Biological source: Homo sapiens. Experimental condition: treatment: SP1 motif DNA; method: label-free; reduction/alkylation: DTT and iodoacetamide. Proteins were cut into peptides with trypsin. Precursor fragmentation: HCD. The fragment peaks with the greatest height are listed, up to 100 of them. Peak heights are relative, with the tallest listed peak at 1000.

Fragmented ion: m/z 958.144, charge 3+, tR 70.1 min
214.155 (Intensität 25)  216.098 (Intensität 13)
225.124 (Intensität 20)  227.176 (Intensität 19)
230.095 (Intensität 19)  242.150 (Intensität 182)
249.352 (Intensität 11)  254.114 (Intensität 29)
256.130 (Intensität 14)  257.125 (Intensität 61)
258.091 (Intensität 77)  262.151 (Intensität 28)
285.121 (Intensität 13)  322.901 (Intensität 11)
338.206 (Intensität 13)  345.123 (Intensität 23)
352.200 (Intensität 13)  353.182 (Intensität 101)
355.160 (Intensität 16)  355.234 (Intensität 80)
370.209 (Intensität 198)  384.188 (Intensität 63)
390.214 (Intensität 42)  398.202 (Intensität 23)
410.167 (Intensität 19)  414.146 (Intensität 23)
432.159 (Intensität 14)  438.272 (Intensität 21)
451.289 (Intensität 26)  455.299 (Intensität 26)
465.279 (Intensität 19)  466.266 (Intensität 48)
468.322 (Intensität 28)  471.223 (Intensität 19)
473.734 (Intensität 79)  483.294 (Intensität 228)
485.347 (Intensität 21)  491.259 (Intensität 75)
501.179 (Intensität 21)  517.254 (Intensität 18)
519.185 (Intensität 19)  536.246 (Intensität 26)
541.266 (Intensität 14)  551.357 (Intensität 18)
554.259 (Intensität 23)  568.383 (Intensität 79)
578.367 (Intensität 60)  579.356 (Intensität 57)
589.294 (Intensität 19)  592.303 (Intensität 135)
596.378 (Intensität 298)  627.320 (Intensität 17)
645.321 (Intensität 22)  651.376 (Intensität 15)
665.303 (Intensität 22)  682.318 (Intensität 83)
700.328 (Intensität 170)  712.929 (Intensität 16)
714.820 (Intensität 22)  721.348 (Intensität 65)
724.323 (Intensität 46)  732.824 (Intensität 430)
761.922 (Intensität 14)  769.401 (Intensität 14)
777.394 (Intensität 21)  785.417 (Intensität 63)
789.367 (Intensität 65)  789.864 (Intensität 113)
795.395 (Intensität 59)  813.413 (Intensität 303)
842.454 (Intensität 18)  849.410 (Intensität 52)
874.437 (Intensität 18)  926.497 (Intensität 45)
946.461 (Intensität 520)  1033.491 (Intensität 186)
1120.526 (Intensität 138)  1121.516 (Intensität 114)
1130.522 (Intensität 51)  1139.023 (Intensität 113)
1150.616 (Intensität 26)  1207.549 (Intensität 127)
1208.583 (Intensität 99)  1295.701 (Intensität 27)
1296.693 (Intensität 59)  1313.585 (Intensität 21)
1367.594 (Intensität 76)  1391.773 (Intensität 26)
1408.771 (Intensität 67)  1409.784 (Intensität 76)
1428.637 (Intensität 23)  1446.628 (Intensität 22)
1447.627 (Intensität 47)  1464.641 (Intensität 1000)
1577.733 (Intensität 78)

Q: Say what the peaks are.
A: 214.155 = a2, 216.098 = internal SQ, 225.124 = b2-NH3, 227.176 = internal LL, 230.095 = internal PC[+57.0215]-CO, 242.150 = b2, 256.130 = internal PAS, 257.125 = internal QQ, 258.091 = internal PC[+57.0215], 262.151 = y2, 345.123 = internal PC[+57.0215]S, 352.200 = b3-H2O, 353.182 = b3-NH3, 355.160 = internal PQE, 355.234 = internal QLL, 370.209 = b3, 384.188 = internal PASQ, 390.214 = y3, 455.299 = a4, 465.279 = b4-H2O, 466.266 = b4-NH3, 471.223 = internal PASQS, 473.734 = y8²⁺, 483.294 = b4, 491.259 = y4, 517.254 = y9²⁺, 519.185 = internal PC[+57.0215]SSS, 568.383 = a5, 578.367 = b5-H2O, 579.356 = b5-NH3, 592.303 = y5, 596.378 = b5, 721.348 = y6, 732.824 = y13²⁺, 789.367 = y14²⁺, 789.864 = y14²⁺ 13C, 849.410 = y7, 946.461 = y8, 1033.491 = y9, 1120.526 = y10, 1130.522 = y21-NH3²⁺, 1139.023 = y21²⁺, 1150.616 = b11-NH3, 1207.549 = y11, 1295.701 = b12, 1367.594 = y12, 1391.773 = b13-NH3, 1408.771 = b13, 1409.784 = b13 13C, 1446.628 = y13-H2O, 1447.627 = y13-NH3, 1464.641 = y13, 1577.733 = y14

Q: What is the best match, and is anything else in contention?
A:
1) LQQLLPASQSTQLPC[+57.0215]SSSPQETTQSR | almost certain

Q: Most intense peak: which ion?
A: m/z 1464.641 is y13: the last 13 residues (PCSSSPQETTQSR), charge 1+.

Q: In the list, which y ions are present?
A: y2, y3, y4, y5, y6, y7, y8, y9, y10, y11, y12, y13, y14 and y21.